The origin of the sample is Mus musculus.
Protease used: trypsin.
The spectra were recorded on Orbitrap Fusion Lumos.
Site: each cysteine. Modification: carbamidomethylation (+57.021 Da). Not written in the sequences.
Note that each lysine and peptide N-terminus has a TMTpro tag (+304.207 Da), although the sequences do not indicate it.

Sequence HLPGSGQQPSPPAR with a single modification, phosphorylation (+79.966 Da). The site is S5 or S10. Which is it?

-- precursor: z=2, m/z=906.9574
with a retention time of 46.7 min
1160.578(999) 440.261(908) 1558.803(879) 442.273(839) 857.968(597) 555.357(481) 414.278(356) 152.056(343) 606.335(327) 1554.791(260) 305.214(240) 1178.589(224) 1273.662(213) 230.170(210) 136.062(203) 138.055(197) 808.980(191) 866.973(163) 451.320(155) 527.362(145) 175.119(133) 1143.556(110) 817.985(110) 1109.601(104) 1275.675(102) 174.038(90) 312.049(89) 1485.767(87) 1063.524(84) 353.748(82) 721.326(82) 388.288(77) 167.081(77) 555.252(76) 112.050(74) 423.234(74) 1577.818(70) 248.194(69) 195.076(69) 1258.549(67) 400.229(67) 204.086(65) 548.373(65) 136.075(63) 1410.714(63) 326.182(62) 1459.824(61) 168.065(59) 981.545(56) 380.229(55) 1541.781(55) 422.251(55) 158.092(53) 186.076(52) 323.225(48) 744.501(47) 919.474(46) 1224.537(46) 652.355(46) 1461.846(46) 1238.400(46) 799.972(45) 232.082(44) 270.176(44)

The modification lies on S10, hence HLPGSGQQPS(ph)PPAR. Take b7 at 981.545 and b8 at 1109.601: this evidence fits S10 and not S5.

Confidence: 99%
Marked peaks: y12-H3PO4 1160.58; y4 440.26; b1 442.27; precursor-H3PO4²⁺ 857.97; b2 555.36; a1 414.28; y6-H3PO4 606.34; tag ion 305.21; y13-H3PO4 1273.66; a2 527.36; y1 175.12; b8 1109.60; b10-H3PO4 1275.68; y11-H3PO4 1063.52; PGSGQQ internal 555.25; y4-NH3 423.23; y12 1258.55; y3-NH3 326.18; b7 981.55; y4-H2O 422.25; y1-NH3 158.09; y9-H3PO4 919.47